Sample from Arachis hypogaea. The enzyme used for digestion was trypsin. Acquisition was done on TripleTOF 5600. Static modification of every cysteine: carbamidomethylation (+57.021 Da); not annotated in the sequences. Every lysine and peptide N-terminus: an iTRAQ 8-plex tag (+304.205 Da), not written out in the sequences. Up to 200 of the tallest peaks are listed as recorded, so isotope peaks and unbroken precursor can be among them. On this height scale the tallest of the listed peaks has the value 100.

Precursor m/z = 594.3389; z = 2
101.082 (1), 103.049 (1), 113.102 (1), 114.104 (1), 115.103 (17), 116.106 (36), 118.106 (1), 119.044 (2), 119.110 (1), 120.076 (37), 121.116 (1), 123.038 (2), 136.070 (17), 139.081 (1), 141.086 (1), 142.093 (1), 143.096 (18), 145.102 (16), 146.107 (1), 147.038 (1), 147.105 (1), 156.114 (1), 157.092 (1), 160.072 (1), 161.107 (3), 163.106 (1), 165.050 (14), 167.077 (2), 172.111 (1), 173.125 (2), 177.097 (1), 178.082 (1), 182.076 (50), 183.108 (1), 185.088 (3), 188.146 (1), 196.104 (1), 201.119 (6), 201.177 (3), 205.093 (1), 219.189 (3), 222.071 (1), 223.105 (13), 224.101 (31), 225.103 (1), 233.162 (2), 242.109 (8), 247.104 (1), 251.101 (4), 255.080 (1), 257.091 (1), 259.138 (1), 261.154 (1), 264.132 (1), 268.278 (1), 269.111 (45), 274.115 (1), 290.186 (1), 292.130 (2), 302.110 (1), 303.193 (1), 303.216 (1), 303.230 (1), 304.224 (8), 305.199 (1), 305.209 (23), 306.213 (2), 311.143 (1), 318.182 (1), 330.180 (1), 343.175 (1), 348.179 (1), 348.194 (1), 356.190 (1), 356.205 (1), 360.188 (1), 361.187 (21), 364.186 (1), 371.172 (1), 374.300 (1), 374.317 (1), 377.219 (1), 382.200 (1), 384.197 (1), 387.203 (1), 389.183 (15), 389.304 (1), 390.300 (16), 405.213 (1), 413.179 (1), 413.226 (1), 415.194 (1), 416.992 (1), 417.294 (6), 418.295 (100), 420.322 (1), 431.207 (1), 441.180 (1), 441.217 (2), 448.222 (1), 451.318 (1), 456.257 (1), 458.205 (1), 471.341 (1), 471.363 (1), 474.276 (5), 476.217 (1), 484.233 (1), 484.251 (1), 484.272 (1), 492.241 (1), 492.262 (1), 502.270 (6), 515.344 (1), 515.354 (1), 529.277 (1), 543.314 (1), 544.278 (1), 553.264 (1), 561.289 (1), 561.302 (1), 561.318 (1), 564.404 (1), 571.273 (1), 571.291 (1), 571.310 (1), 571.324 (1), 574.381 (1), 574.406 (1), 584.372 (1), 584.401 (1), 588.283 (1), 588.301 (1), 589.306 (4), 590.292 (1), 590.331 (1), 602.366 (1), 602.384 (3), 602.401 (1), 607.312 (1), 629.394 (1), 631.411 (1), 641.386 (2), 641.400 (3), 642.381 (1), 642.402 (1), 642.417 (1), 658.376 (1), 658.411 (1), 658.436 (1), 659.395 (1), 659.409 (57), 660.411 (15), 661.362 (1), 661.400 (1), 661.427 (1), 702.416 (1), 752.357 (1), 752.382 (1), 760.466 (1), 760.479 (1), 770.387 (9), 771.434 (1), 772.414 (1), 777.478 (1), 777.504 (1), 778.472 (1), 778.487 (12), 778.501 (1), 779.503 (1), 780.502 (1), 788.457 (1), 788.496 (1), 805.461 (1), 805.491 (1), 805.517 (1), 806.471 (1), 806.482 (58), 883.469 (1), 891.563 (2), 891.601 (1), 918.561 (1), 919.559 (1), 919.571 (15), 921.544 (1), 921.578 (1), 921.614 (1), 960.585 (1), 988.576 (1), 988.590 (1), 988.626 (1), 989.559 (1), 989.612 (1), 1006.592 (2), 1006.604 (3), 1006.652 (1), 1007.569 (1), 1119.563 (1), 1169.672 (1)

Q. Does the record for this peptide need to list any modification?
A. None.

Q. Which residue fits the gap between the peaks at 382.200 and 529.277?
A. The gap amounts to 147.077; the matching residue is phenylalanine (F) at residue mass 147.068.

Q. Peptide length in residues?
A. Number of residues: 8.

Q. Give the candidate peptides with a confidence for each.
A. IPSGFISY (firm)

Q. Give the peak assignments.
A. 269.111 y2, 382.200 y3, 529.277 y4, 770.387 y7, 418.295 b1, 515.354 b2, 602.384 b3, 659.409 b4, 806.471 b5, 919.571 b6, 1006.592 b7, 251.101 y2-H2O, 364.186 y3-H2O, 752.357 y7-H2O, 584.372 b3-H2O, 641.386 b4-H2O, 788.457 b5-H2O, 988.590 b7-H2O, 390.300 a1, 574.381 a3, 631.411 a4, 891.563 a6, 292.130 internal SGF, 318.182 internal GFI, 348.194 internal FIS, 389.183 internal PSGF, 405.213 internal SGFI, 502.270 internal PSGFI, 113.102 tag reporter, 114.104 tag reporter, 115.103 tag reporter, 116.106 tag reporter, 118.106 tag reporter, 119.110 tag reporter, 121.116 tag reporter, 660.411 b4 M+1

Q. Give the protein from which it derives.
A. Allergen Ara h 1, clone P17 (P43237), residues 260 to 267; number of other genes with the same peptide: 4.

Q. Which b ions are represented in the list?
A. b1, b2, b3, b4, b5, b6 and b7.

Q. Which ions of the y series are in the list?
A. y2, y3, y4 and y7.